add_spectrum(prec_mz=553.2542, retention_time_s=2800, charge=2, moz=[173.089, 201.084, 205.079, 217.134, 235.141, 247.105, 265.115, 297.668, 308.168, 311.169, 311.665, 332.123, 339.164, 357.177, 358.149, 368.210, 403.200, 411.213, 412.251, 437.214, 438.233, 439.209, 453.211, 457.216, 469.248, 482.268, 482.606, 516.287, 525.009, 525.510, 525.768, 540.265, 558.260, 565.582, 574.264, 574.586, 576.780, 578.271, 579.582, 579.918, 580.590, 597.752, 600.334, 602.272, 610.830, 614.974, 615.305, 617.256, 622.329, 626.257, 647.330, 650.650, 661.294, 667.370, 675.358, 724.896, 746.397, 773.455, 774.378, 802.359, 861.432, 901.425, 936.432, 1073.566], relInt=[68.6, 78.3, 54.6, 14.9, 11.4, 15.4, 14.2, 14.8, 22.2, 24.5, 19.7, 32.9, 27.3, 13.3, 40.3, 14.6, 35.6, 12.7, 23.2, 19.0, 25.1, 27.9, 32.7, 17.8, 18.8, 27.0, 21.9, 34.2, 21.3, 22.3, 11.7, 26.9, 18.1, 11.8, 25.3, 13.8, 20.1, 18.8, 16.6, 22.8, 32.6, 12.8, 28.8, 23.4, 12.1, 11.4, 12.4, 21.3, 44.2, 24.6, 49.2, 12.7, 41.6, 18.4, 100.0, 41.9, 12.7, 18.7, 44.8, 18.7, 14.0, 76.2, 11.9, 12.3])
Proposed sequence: AEMIGHYVGE
Confidence: 98%
Modified residues: none | Molecular formula: C48H72N12O16S | Error: +2.6 ppm | Matched intensity: 28% | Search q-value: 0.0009 | Measured neutral mass: 1104.494 Da | Residues whose order the peaks leave open: A1-E2, G5-Y7, G9-E10
Annotation:
| m/z | ion |
|---|---|
| 201.084 | b2 |
| 901.425 | b8 |
| 205.079 | y2 |
| 774.378 | y7 |
| 661.294 | y6 |
| 358.149 | internal-GHY |
| 332.123 | b3 |
| 453.211 | y8(2+) |
| 439.209 | internal-MIGH |
| 802.359 | b7 |
| 457.216 | internal-GHYV |

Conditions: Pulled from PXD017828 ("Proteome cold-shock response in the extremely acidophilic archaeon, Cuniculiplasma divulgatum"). The sample material stems from Cuniculiplasma divulgatum. Peptides were generated by digestion with trypsin.